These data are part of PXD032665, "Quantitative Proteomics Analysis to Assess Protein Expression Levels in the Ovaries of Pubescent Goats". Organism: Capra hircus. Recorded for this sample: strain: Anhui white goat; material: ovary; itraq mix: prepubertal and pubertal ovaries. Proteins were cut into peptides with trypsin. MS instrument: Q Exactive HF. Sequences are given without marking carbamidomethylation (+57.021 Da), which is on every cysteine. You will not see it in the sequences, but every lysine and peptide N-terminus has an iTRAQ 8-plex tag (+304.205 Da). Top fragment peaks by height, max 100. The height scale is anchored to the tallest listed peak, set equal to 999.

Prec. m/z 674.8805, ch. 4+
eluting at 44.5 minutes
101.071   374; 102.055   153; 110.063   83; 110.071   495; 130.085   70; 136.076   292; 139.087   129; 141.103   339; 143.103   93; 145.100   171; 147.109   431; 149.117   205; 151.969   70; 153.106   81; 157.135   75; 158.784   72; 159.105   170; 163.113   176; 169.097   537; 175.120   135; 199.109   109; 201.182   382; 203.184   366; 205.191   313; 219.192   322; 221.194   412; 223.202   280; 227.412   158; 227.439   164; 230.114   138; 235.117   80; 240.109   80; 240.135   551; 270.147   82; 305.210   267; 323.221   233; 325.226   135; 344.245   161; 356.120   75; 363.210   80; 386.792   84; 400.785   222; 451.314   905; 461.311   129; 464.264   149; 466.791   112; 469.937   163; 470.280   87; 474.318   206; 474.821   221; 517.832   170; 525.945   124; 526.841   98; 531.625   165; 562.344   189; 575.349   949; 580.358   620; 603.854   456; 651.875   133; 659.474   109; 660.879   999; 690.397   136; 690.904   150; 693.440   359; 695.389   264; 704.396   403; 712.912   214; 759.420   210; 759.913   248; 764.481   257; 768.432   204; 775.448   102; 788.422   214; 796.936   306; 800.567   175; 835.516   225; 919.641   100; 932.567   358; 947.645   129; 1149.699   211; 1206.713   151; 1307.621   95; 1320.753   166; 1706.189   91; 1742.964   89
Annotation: 101.07 is imm. Q, 102.06 is imm. E, 141.10 is PA-CO internal, 169.10 is PA internal, 230.11 is GAT internal, 240.14 is PAA internal, 305.21 is intact tag, 344.25 is b3^2+, 400.79 is b4^2+, 451.31 is y1, 461.31 is b1, 466.79 is y6^2+, 474.32 is b5^2+, 474.82 is b5^2+ M+1, 517.83 is b6^2+, 562.34 is y2-H2O, 575.35 is b7^2+, 580.36 is y2, 603.85 is b8^2+, 651.88 is b9-H2O^2+, 659.47 is a3, 660.88 is b9^2+, 693.44 is y3, 695.39 is b10-H2O^2+, 704.40 is b10^2+, 759.42 is b11-H2O^2+, 759.91 is b11-NH3^2+, 764.48 is y4, 768.43 is b11^2+, 788.42 is b12-NH3^2+, 796.94 is b12^2+, 800.57 is b4, 835.52 is y5, 919.64 is a5, 932.57 is y6, 947.65 is b5, 1149.70 is b7, 1206.71 is b8, 1320.75 is b9
Hits: {"RLLLFSDGNSQGATPAAIEK": "near certain"}
Formula: C105[13C]14H198N32[15N]2O36 | Calculated monoisotopic mass: 2695.5118 Da | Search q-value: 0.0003 | Order taken from the database: A13-T14